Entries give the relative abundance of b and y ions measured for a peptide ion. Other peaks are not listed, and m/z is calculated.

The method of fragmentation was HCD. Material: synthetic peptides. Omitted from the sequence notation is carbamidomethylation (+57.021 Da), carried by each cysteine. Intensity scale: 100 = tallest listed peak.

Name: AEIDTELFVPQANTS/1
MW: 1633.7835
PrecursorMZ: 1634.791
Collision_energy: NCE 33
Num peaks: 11
201.087 14 b2
207.098 5 y2
314.171 11 b3
392.178 3 y4
429.198 13 b4
530.246 15 b5
617.289 100 y6
659.288 31 b6
716.357 10 y7
772.372 18 b7
919.441 7 b8

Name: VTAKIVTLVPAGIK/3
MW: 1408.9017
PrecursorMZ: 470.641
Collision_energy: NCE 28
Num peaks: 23
147.113 2 y1
201.123 6 b2
243.158 27 y5^2
292.692 2 y6^2
317.218 6 y3
357.231 3 b7^2
388.255 6 y4
400.255 2 b4
413.773 2 b8^2
485.308 100 y5
513.340 8 b5
569.882 2 y11^2
584.377 18 y6
605.400 4 y12^2
612.408 7 b6
655.924 7 y13^2
697.461 9 y7
713.456 18 b7
798.508 8 y8
826.540 31 b8
897.577 5 y9
925.608 2 b9
1010.661 3 y10

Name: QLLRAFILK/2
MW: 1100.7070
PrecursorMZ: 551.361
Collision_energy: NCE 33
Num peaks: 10
147.113 100 y1
242.150 9 b2
260.197 44 y2
365.224 10 b6^2
373.281 5 y3
487.331 6 y8^2
729.441 43 b6
842.525 95 b7
860.572 17 y7
955.609 61 b8

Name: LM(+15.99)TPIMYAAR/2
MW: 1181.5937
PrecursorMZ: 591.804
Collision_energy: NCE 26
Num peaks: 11
175.119 19 y1
261.127 81 b2
317.193 25 y3
362.174 19 b3
411.221 44 y7^2
461.744 19 y8^2
480.257 50 y4
611.297 81 y5
724.381 50 y6
821.434 100 y7
922.482 31 y8

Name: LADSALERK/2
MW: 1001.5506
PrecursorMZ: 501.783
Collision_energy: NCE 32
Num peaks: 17
147.113 5 y1
185.128 41 b2
300.155 15 b3
303.214 12 y2
308.692 2 y5^2
352.208 16 y6^2
387.187 5 b4
409.722 28 y7^2
432.257 12 y3
445.241 38 y8^2
458.225 3 b5
545.341 27 y4
616.378 28 y5
703.410 49 y6
818.437 100 y7
856.452 3 b8
889.474 47 y8

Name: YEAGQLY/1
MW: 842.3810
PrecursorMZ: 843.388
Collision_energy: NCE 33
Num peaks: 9
182.081 23 y1
293.113 100 b2
295.165 28 y2
364.150 38 b3
421.172 17 b4
423.224 3 y3
549.230 23 b5
551.282 5 y5
662.314 11 b6

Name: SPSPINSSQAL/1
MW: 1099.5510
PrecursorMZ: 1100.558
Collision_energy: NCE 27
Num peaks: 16
185.092 10 b2
272.124 7 b3
331.198 4 y3
369.177 10 b4
418.230 3 y4
482.261 41 b5
505.262 2 y5
596.304 52 b6
619.305 20 y6
683.336 33 b7
770.368 20 b8
829.441 100 y8
898.427 46 b9
916.473 28 y9
969.464 55 b10
1013.526 11 y10

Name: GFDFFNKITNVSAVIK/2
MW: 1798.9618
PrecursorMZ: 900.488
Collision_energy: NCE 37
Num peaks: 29
147.113 44 y1
205.097 45 b2
260.197 46 y2
320.124 100 b3
359.265 16 y3
430.302 11 y4
467.193 20 b4
517.334 19 y5
535.769 3 b9^2
536.840 1 y10^2
592.790 4 b10^2
614.261 7 b5
616.403 6 y6
642.325 4 b11^2
685.841 1 b12^2
728.304 5 b6
730.446 7 y7
740.930 1 y13^2
831.493 29 y8
856.399 7 b7
944.578 21 y9
969.483 17 b8
1070.531 9 b9
1072.672 10 y10
1184.573 12 b10
1186.715 10 y11
1283.642 4 b11
1333.784 4 y12
1441.711 4 b13

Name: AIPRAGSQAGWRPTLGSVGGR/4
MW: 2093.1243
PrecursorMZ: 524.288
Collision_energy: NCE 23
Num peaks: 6
185.128 6 b2
289.162 2 y3
593.328 1 y11^2
621.839 6 y12^2
637.342 100 y19^3
657.357 4 y13^2

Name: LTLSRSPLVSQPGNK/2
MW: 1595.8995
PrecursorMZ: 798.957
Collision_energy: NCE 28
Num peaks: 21
147.113 5 y1
215.139 2 b2
261.156 7 y2
318.177 3 y3
415.230 98 y4
484.300 5 b9^2
571.356 5 b5
591.846 2 b11^2
630.321 24 y6
658.388 8 b6
691.891 5 y13^2
729.389 6 y7
742.415 3 y14^2
868.525 11 b8
967.594 36 b9
1026.558 8 y10
1054.625 12 b10
1182.684 100 b11
1269.691 3 y12
1336.758 6 b13
1450.801 7 b14

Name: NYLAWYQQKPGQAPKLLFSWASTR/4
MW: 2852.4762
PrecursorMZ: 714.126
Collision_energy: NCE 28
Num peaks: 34
175.119 2 y1
278.114 45 b2
354.177 4 y6^2
363.199 6 y3
391.198 47 b3
434.236 10 y4
462.235 8 b4
553.639 1 y15^3
596.337 2 y16^3
620.315 10 y5
648.314 2 b5
653.369 13 y11^2
681.709 4 y18^3
688.888 5 y12^2
707.347 16 y6
736.064 41 y19^3
781.428 4 y14^2
798.090 45 y20^3
821.769 93 y21^3
829.954 58 y15^2
854.416 22 y7
859.464 86 y22^3
860.113 100 b22^3
894.002 16 y16^2
913.818 2 y23^3
958.031 11 y17^2
967.500 14 y8
1022.060 12 y18^2
1080.584 7 y9
1103.592 13 y19^2
1196.632 1 y20^2
1208.679 1 y10
1305.731 6 y11
1658.901 1 y15

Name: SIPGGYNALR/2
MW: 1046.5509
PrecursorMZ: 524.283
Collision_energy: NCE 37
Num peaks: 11
175.119 9 y1
201.123 3 b2
288.203 2 y2
359.240 5 y3
424.225 31 y8^2
473.283 9 y4
636.346 5 y5
693.368 26 y6
750.389 100 y7
760.362 1 b8
847.442 42 y8

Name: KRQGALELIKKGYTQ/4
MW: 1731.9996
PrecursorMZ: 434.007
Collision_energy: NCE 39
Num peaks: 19
147.076 100 y1
235.645 6 b4^2
248.124 16 y2
271.164 14 b5^2
285.203 10 b2
327.706 37 b6^2
392.227 45 b7^2
448.769 18 b8^2
470.283 16 b4
505.311 4 b9^2
541.320 59 b5
596.304 16 y5
654.405 39 b6
661.917 8 b12^2
724.399 18 y6
783.447 84 b7
837.483 4 y7
896.531 20 b8
1009.615 12 b9

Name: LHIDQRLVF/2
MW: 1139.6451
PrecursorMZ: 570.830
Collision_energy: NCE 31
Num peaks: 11
166.086 16 y1
251.150 88 b2
364.234 16 b3
382.214 12 b6^2
438.756 11 b7^2
479.261 6 b4
488.290 8 b8^2
514.288 81 y8^2
662.398 49 y5
777.425 52 y6
890.509 100 y7